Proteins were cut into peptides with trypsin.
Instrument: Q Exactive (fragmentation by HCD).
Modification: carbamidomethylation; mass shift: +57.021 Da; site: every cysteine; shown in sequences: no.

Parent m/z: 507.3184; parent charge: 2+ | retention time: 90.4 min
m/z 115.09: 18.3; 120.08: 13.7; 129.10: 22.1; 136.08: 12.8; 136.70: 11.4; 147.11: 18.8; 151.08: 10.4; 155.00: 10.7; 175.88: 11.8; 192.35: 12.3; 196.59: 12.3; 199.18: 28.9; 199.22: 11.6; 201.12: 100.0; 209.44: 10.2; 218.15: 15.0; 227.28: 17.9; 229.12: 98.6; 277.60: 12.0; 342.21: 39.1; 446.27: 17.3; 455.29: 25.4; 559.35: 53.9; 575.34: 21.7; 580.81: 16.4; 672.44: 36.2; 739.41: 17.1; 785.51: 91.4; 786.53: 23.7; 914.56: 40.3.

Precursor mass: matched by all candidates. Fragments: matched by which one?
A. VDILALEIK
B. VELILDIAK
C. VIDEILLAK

Candidate B: VELILDIAK. The b and y ion matches total 2 for A, 10 for B and 3 for C.

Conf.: 0.99
Matched peaks: 147.11 -> y1 | 218.15 -> y2 | 446.27 -> y4 | 559.35 -> y5 | 672.44 -> y6 | 785.51 -> y7 | 914.56 -> y8 | 229.12 -> b2 | 342.21 -> b3 | 455.29 -> b4 | 129.10 -> y1-H2O | 201.12 -> a2